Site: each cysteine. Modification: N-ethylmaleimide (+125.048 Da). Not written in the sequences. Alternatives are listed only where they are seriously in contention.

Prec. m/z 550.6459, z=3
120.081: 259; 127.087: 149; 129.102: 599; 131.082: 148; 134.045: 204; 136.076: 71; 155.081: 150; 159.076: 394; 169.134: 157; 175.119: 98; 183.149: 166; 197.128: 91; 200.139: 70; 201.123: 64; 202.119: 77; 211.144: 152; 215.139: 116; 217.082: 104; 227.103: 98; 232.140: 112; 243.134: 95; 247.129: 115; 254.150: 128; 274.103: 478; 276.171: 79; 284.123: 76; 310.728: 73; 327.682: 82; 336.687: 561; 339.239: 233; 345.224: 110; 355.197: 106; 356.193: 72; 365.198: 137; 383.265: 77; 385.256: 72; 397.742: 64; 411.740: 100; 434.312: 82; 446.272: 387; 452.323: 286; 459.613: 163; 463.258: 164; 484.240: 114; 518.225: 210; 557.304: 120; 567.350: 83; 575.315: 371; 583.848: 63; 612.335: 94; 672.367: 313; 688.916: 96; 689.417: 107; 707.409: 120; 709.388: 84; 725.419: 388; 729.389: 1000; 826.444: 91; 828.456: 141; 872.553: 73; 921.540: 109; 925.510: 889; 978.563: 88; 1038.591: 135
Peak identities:
175.119,y1 +R
232.140,y2 +G
345.224,y3 +L
446.272,y4 +T
575.315,y5 +E
672.367,y6 +P
336.687,y6^2+
729.389,y7 +G
365.198,y7^2+
828.456,y8 +V
925.510,y9 +P
463.258,y9^2+
1038.591,y10 +I
583.848,y11^2+ +K
688.916,y13^2+ +PI
459.613,y13^3+
159.076,b2 +TG
274.103,b3 +D
484.240,b5 +PI
612.335,b6 +K
725.419,b7 +I
411.740,b8^2+ +P
921.540,b9 +V
978.563,b10 +G
557.304,y5-18
327.682,y6-18^2+
356.193,y7-18^2+
707.409,b7-18
131.082,a2
127.087,internal GP-28
155.081,internal GP
169.134,internal PV-28
183.149,internal PI-28
197.128,internal PV
211.144,internal PI
215.139,internal TL
227.103,internal PE
254.150,internal PVG
284.123,internal GPE
339.239,internal PIK
452.323,internal PIKI
689.417,y13^2+ 13C
Peptide: TGDPIKIPVGPETLGR, very high
Chemical formula: C73H124N20O23 | Calculated mass: 1648.9148 Da | Matched intensity: 76% | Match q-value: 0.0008 | Protein: ATP synthase subunit beta, mitochondrial (atp-2, P46561) | Species: Caenorhabditis elegans | Neutral mass: 1648.916 Da | Cleavage: one end was not made by the enzyme | Order taken from the database: T1-G2, P4-I5

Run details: Taxonomy: Caenorhabditis elegans. Conditions of this sample: material: whole worms; genotype: wild type; time: day 5 of adulthood; extract: diGly (K-ε-GG) peptide enrichment; treatment: rpn-6 RNAi. Enzymatic digestion was performed using trypsin. For these measurements the instrument was Q Exactive HF and fragmentation was done by HCD.